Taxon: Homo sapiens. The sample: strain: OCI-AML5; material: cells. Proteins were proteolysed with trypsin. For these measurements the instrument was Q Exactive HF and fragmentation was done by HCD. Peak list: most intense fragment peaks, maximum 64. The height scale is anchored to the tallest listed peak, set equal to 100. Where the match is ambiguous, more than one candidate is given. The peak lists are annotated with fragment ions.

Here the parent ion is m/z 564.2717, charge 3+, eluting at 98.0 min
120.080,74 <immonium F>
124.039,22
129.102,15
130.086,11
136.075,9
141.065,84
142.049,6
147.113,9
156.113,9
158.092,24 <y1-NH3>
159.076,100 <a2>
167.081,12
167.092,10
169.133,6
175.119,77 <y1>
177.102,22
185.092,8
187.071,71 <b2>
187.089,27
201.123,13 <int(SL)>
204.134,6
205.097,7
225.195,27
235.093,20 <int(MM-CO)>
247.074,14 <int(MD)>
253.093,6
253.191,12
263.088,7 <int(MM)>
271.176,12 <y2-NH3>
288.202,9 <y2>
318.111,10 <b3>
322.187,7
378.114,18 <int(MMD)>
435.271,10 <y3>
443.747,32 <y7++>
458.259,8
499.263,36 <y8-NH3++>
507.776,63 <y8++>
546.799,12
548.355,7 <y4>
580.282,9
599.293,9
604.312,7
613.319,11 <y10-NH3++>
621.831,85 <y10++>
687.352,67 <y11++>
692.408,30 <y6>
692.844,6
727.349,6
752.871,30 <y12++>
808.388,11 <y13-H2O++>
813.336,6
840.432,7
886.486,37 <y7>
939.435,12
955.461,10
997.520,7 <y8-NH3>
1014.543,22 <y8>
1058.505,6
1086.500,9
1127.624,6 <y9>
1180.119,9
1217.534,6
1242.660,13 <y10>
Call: GEMMDLQH[Carbamidomethyl]GSLFLR
Assignment confidence: leaning, 75%